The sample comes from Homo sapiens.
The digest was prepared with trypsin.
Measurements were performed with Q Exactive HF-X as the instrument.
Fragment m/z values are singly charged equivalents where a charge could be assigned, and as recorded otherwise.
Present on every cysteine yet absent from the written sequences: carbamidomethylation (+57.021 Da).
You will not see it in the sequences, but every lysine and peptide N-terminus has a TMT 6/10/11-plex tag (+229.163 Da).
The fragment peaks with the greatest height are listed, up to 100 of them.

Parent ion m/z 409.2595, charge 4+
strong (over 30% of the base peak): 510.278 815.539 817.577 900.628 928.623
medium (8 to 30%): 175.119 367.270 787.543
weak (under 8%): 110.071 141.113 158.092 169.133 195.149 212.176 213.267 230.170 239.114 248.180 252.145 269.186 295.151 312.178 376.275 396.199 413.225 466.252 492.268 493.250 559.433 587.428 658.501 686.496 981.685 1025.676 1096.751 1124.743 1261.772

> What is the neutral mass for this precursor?
The value is 1633.009 Da, the product of (m/z − 1.00728) and 4.

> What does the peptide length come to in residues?
10 residues long.

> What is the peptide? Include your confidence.
#1 KVELPVPTHR: 99%

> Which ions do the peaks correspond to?
- b3, 815.539
- b4, 928.623
- y4, 510.278
- a4, 900.628
- a3, 787.543
- y1, 175.119
- y3, 413.225
- b2, 686.496
- Imm-H, 110.071
- b5, 1025.676
- a2, 658.501
- y2, 312.178
- y4-H2O, 492.268
- y2-NH3, 295.151
- y4-NH3, 493.250
- b1, 587.428
- intact tag, 230.170
- a1, 559.433
- int. TH, 239.114
- b6, 1124.743
- y1-NH3, 158.092
- y8-NH3^2, 466.252
- a6, 1096.751
- y3-NH3, 396.199

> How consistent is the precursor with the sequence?
The calculated m/z equals 409.2593; accordingly, the error equals +0.5 ppm.

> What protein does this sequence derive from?
Large ribosomal subunit protein uL4m (MRPL4, Q9BYD3), residues 50 to 59.

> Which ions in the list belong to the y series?
y1, y2, y3 and y4.